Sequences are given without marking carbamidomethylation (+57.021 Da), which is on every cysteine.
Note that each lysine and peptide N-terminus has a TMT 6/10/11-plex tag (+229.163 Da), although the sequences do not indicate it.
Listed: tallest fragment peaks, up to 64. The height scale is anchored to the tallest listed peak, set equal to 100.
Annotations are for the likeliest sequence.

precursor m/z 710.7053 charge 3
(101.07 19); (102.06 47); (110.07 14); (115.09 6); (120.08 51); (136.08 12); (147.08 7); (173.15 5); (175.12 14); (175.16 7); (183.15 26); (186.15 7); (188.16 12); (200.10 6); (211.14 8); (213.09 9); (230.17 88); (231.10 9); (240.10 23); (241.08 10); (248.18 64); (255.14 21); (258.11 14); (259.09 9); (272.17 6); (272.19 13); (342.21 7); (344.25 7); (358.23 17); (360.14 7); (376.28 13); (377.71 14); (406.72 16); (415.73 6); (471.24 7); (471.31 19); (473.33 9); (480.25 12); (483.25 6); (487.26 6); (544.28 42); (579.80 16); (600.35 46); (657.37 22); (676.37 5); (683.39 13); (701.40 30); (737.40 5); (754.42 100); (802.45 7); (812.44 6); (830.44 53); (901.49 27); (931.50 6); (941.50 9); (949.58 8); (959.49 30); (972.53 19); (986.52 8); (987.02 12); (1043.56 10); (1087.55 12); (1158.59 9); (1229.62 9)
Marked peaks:
  175.12 y1 +R
  272.17 y2 +P
  487.26 y5 +GAS
  544.28 y6 +G
  657.37 y7 +L
  754.42 y8 +P
  377.71 y8++
  901.49 y9 +F
  972.53 y10 +A
  1043.56 y11 +A
  358.23 b1 +Q
  471.31 b2 +L
  600.35 b3 +E
  701.40 b4 +T
  830.44 b5 +E
  959.49 b6 +E
  1087.55 b7 +Q
  1158.59 b8 +A
  1229.62 b9 +A
  255.14 y2-NH3
  737.40 y8-NH3
  683.39 b4-H2O
  812.44 b5-H2O
  802.45 a5
  931.50 a6
  183.15 internal-PL-CO
  200.10 internal-QA
  211.14 internal-PL
  213.09 internal-ET-H2O
  231.10 internal-ET
  240.10 internal-EQ-H2O
  241.08 internal-EE-H2O
  258.11 internal-EQ
  259.09 internal-EE
  360.14 internal-ETE
  483.25 internal-PLGGAS
  101.07 Imm-Q
  102.06 Imm-E
  120.08 Imm-F
  230.17 tag ion
Ranking:
  QLETEEQAAFPLGGASPR: very high, 99%
PTMs: only the fixed ones; Precursor error: -0.7 ppm; Explained intensity: 76%; Bond coverage: 15 of 17; Measured neutral mass: 2129.094 Da; Order taken from the database: G14-S16

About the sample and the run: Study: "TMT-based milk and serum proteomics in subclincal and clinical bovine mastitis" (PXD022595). The material is from Bos taurus. The sample: material: serum. Proteins were subjected to digestion with trypsin. What were the spectra measured on? Q Exactive.